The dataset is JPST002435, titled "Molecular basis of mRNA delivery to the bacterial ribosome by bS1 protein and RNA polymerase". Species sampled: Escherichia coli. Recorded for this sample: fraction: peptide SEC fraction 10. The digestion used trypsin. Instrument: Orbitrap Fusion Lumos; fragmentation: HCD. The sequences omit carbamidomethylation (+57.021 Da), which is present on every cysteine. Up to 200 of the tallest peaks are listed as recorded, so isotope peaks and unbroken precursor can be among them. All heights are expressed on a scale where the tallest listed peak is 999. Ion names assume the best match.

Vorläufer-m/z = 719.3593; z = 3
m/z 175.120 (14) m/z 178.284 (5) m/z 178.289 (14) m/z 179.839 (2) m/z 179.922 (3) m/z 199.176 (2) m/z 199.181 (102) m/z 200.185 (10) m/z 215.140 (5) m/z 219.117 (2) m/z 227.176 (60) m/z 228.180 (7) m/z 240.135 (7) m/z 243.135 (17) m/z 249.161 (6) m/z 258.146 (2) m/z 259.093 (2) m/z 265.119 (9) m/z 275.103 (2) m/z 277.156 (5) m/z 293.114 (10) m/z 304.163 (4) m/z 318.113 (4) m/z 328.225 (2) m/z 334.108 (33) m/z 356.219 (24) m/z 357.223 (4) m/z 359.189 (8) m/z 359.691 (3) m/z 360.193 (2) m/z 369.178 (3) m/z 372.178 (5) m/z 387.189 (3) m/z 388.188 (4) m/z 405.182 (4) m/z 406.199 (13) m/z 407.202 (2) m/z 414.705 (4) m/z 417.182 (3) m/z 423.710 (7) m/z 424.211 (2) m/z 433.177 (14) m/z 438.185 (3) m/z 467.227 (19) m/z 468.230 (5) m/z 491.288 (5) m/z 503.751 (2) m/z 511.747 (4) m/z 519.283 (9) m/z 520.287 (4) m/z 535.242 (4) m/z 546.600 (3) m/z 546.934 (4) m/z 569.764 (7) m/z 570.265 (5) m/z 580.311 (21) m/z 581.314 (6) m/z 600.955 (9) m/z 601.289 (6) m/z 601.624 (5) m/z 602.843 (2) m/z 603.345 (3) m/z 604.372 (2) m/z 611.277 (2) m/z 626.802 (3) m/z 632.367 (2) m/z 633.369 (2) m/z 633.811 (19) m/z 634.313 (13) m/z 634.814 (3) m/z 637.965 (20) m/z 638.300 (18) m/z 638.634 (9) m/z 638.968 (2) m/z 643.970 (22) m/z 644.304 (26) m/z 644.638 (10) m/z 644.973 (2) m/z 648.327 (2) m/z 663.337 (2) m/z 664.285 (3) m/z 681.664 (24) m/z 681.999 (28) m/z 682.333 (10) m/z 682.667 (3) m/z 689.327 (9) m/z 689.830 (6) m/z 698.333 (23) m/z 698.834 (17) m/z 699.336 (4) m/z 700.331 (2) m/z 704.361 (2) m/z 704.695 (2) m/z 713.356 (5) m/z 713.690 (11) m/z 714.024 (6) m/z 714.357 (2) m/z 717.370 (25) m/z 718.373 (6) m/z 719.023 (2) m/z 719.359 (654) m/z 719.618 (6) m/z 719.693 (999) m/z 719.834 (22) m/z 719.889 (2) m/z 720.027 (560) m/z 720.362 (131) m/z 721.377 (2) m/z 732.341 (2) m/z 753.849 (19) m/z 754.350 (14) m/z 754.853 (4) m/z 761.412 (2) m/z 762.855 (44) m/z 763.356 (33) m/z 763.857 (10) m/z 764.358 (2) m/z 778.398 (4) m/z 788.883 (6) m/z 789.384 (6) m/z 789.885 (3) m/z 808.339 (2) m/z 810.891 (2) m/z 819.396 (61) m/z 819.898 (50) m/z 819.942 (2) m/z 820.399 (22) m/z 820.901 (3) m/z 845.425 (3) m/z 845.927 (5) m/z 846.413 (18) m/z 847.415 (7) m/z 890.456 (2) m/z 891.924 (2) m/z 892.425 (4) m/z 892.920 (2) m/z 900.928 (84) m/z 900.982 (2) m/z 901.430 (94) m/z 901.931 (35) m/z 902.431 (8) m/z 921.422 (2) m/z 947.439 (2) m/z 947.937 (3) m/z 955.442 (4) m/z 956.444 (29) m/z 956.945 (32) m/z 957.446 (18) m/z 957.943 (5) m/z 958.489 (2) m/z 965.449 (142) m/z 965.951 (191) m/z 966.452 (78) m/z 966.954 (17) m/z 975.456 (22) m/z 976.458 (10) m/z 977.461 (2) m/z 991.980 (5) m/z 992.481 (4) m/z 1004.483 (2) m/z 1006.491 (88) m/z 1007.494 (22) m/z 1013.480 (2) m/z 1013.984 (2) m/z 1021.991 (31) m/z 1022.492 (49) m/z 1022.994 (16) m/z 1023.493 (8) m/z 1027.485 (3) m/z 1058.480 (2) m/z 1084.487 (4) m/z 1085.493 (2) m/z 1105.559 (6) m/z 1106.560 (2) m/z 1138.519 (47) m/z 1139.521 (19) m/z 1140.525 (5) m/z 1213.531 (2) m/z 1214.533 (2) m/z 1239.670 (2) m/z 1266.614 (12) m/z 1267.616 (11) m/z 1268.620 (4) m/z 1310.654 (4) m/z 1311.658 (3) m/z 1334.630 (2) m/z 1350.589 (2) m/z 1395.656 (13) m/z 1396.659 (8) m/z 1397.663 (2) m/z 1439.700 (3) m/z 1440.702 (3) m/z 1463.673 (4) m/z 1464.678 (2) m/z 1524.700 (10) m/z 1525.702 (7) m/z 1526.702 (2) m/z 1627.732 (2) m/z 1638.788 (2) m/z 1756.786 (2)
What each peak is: 175.12 [y1 +R], 304.16 [y2 +E], 467.23 [y3 +Y], 580.31 [y4 +L], 717.37 [y5 +H], 359.19 [y5 2+], 846.41 [y6 +E], 423.71 [y6 2+], 975.46 [y7 +E], 1138.52 [y8 +Y], 569.76 [y8 2+], 1266.61 [y9 +K], 633.81 [y9 2+], 1395.66 [y10 +E], 698.33 [y10 2+], 1524.70 [y11 +E], 762.86 [y11 2+], 819.40 [y12 2+ +L], 900.93 [y13 2+ +Y], 600.96 [y13 3+], 965.45 [y14 2+ +E], 643.97 [y14 3+], 1021.99 [y15 2+ +L], 681.66 [y15 3+], 227.18 [b2 +LL], 356.22 [b3 +E], 519.28 [b4 +Y], 632.37 [b5 +L], 761.41 [b6 +E], 890.46 [b7 +E], 1310.65 [b10 +KYE], 1439.70 [b11 +E], 788.88 [b12 2+ +H], 845.43 [b13 2+ +L], 414.71 [y6-H2O 2+], 689.33 [y10-H2O 2+], 753.85 [y11-H2O 2+], 891.92 [y13-H2O 2+], 956.44 [y14-H2O 2+], 1013.48 [y15-NH3 2+], 199.18 [a2], 328.23 [a3], 491.29 [a4], 604.37 [a5], 713.36 [prec-H2O 3+], 713.69 [prec-NH3 3+], 719.36 [prec 3+], 215.14 [internal LE-CO], 240.14 [internal EK-H2O], 243.14 [internal LE], 249.16 [internal YL-CO], 258.15 [internal EK], 259.09 [internal EE], 265.12 [internal EY-CO], 275.10 [internal EY-H2O], 277.16 [internal YL], 293.11 [internal EY], 369.18 [internal EEK-H2O], 372.18 [internal LEE], 387.19 [internal EEK], 388.19 [internal LEY-H2O], 406.20 [internal LEY], 535.24 [internal EYLE], 200.19 [a2 M+1], 228.18 [b2 M+1], 357.22 [b3 M+1], 359.69 [y5 2+ M+1], 407.20 [internal LEY M+1], 424.21 [y6 2+ M+1], 468.23 [y3 M+1], 520.29 [b4 M+1], 570.27 [y8 2+ M+1], 581.31 [y4 M+1], 601.29 [y13 3+ M+1], 601.62 [y13 3+ M+2], 633.37 [b5 M+1], 634.31 [y9 2+ M+1], 634.81 [y9 2+ M+2], 644.30 [y14 3+ M+1], 644.64 [y14 3+ M+2], 644.97 [y14 3+ M+3], 682.00 [y15 3+ M+1], 682.33 [y15 3+ M+2], 682.67 [y15 3+ M+3], 689.83 [y10-H2O 2+ M+1], 698.83 [y10 2+ M+1], 699.34 [y10 2+ M+2], 714.02 [prec-NH3 3+ M+1], 714.36 [prec-NH3 3+ M+2], 718.37 [y5 M+1], 719.69 [prec 3+ M+1], 720.03 [prec 3+ M+2], 720.36 [prec 3+ M+3], 754.35 [y11-H2O 2+ M+1], 754.85 [y11-H2O 2+ M+2], 763.36 [y11 2+ M+1], 763.86 [y11 2+ M+2], 764.36 [y11 2+ M+3], 789.38 [b12 2+ M+1], 789.89 [b12 2+ M+2], 819.90 [y12 2+ M+1], 820.40 [y12 2+ M+2], 820.90 [y12 2+ M+3], 845.93 [b13 2+ M+1], 847.42 [y6 M+1], 892.43 [y13-H2O 2+ M+1], 892.92 [y13-H2O 2+ M+2], 901.43 [y13 2+ M+1], 901.93 [y13 2+ M+2], 902.43 [y13 2+ M+3], 956.95 [y14-H2O 2+ M+1], 957.45 [y14-H2O 2+ M+2], 957.94 [y14-H2O 2+ M+3], 965.95 [y14 2+ M+1], 966.45 [y14 2+ M+2], 966.95 [y14 2+ M+3], 976.46 [y7 M+1], 977.46 [y7 M+2], 1013.98 [y15-NH3 2+ M+1], 1022.49 [y15 2+ M+1], 1022.99 [y15 2+ M+2], 1023.49 [y15 2+ M+3], 1139.52 [y8 M+1], 1140.53 [y8 M+2], 1267.62 [y9 M+1], 1268.62 [y9 M+2], 1311.66 [b10 M+1], 1396.66 [y10 M+1], 1397.66 [y10 M+2], 1440.70 [b11 M+1], 1525.70 [y11 M+1], 1526.70 [y11 M+2]
First choice: LLEYLEEKYEEHLYER
Confidence: high, 99%
Alternatives: nothing close
PTMs: none | Molecular formula: C99H146N22O32 | Intensity explained: 92% | Bonds covered: 15 of 15 | Protein: Glutathione S-transferase class-mu 26 kDa isozyme (P08515) | Residues: 20-35 | Termini: one end was not made by the enzyme | Residues whose order the peaks leave open: none